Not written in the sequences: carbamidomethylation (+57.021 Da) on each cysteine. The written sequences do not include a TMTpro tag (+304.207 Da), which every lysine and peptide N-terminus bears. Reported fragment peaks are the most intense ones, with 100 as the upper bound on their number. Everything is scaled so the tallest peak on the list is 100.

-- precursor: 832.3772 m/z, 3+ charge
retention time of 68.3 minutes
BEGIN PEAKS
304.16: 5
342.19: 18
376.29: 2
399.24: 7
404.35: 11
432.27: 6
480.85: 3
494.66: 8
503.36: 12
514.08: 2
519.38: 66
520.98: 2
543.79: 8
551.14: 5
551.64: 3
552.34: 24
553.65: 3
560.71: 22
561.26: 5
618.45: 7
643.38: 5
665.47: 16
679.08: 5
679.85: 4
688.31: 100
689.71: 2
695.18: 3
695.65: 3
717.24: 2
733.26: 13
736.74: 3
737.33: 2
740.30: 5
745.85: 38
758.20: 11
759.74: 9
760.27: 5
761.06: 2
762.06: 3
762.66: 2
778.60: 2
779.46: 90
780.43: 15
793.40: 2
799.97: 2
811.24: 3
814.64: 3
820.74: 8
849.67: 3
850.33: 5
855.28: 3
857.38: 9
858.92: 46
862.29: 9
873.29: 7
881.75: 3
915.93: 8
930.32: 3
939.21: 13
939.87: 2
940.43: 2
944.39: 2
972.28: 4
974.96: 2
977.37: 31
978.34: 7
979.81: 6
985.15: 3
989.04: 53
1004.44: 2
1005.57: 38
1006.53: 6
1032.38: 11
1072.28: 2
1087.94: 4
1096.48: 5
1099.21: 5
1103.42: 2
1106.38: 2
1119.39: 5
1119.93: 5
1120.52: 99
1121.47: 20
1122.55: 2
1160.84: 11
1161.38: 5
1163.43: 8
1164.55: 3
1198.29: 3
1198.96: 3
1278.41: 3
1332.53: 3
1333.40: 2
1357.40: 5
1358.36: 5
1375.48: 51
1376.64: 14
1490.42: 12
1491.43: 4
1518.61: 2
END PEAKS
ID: VFNNPEDPDGEDEDVSQER
Match confidence: secure
Chemical formula: C97[13C]7H156N26[15N]2O43
Monoisotopic mass: 2494.1057 Da
Precursor mass error: +1.6 ppm
Intensity explained: 76%
Bond coverage: 16 of 18
Protein match: ABC-type organic anion transporter ABCA8A (Abca8a, Q8K442)
Neutral mass: 2494.110 Da
Matched peaks:
* 304.16 = y2
* 432.27 = y3
* 519.38 = y4
* 618.45 = y5
* 733.26 = y6
* 862.29 = y7
* 977.37 = y8
* 1106.38 = y9
* 1163.43 = y10
* 1278.41 = y11
* 1375.48 = y12
* 688.31 = y12(2+)
* 1490.42 = y13
* 745.85 = y13(2+)
* 858.92 = y15(2+)
* 915.93 = y16(2+)
* 404.35 = b1
* 665.47 = b3
* 779.46 = b4
* 1005.57 = b6
* 503.36 = b6(2+)
* 1120.52 = b7
* 560.71 = b7(2+)
* 1332.53 = b9
* 1518.61 = b11
* 759.74 = b11(2+)
* 939.21 = b14(2+)
* 989.04 = b15(2+)
* 1032.38 = b16(2+)
* 1096.48 = b17(2+)
* 1160.84 = b18(2+)
* 376.29 = a1
* 780.43 = b4 M+1
* 978.34 = y8 M+1
* 1006.53 = b6 M+1
* 1121.47 = b7 M+1
* 1164.55 = y10 M+1
* 1333.40 = b9 M+1
* 1376.64 = y12 M+1
* 1491.43 = y13 M+1

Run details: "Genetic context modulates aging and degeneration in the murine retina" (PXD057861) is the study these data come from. The sample was sourced from Mus musculus. Sample details: material: retina; mixed conditions: nine mouse strains at 4, 12 and 18 months, both sexes, plus pooled carrier channel. The enzyme used for digestion was trypsin. Acquisition details: instrument Orbitrap Eclipse, fragmentation CID. Fragments were measured at unit resolution, so match them within 0.5 m/z.